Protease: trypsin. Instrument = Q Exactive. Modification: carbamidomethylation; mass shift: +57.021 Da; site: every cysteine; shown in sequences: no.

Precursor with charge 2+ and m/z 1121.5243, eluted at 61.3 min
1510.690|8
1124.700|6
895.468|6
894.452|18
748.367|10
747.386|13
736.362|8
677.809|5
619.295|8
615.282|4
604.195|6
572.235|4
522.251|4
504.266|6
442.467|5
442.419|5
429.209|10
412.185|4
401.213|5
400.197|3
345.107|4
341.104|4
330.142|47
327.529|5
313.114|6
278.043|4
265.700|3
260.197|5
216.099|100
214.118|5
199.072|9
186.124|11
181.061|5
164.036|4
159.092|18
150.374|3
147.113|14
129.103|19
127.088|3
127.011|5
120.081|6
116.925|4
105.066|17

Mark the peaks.
120.08 is Imm-F, 129.10 is y1-H2O, 147.11 is y1, 159.09 is Imm-W, 186.12 is internal NV-CO, 199.07 is b2-NH3, 214.12 is internal NV, 216.10 is b2, 260.20 is y2, 313.11 is b3-NH3, 330.14 is b3, 345.11 is internal NDD, 400.20 is internal NVW, 401.21 is a4, 412.19 is b4-NH3, 429.21 is b4, 504.27 is y4, 615.28 is b5, 619.30 is y5, 747.39 is y6, 894.45 is y7

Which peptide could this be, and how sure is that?
SQNVWENDDFIFKDDEIK
Match probability: 0.99

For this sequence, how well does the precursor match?
The mass error is +5.1 ppm, as the calculated m/z is 1121.5186.